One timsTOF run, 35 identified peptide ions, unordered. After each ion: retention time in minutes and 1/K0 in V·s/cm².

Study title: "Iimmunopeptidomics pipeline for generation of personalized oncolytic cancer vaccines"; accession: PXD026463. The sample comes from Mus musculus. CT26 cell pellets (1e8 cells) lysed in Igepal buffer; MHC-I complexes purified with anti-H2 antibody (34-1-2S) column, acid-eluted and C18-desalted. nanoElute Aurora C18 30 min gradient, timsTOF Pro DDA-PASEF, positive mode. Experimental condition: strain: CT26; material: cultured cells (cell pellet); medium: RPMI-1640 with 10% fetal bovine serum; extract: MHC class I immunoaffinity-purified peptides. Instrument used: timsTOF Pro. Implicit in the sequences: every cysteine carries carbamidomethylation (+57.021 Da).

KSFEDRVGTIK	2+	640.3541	14.6	0.970
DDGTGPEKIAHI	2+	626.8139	15.1	0.965
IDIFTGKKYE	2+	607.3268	15.9	0.957
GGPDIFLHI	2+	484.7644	25.6	0.883
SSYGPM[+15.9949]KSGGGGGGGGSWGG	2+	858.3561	11.7	1.068
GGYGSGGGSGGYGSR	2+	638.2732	8.5	0.933
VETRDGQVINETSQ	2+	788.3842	11.9	1.051
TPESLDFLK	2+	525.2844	20.9	0.883
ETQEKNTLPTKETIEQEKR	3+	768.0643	10.7	0.959
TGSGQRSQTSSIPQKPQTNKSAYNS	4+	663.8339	9.8	0.982
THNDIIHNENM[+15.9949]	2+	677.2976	9.2	0.957
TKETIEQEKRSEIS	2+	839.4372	12.7	1.101
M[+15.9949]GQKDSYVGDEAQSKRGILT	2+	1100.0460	12.7	1.263
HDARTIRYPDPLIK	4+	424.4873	14.6	0.787
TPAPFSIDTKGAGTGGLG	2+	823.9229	20.9	1.074
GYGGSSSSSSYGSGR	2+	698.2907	8.8	0.961
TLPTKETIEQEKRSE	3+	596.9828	10.8	0.906
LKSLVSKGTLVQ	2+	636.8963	14.2	0.997
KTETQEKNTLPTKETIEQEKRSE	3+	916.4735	10.1	1.040
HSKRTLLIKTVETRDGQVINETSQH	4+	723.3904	15.8	0.934
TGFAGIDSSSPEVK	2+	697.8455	17.2	0.993
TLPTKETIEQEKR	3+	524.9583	10.4	0.852
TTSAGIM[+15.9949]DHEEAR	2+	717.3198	3.7	1.034
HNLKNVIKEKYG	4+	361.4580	10.0	0.745
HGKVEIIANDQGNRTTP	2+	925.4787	11.1	1.140
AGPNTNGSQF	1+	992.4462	12.6	0.889
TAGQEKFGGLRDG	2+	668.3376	11.0	0.992
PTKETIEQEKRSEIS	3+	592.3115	12.7	0.858
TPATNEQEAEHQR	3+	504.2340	3.2	0.800
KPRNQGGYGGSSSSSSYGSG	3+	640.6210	3.5	0.838
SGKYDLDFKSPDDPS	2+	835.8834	17.2	1.075
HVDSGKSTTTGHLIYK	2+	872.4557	9.4	1.192
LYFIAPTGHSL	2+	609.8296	23.2	0.984
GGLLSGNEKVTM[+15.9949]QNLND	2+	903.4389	17.0	1.121
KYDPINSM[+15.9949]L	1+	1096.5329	16.2	1.130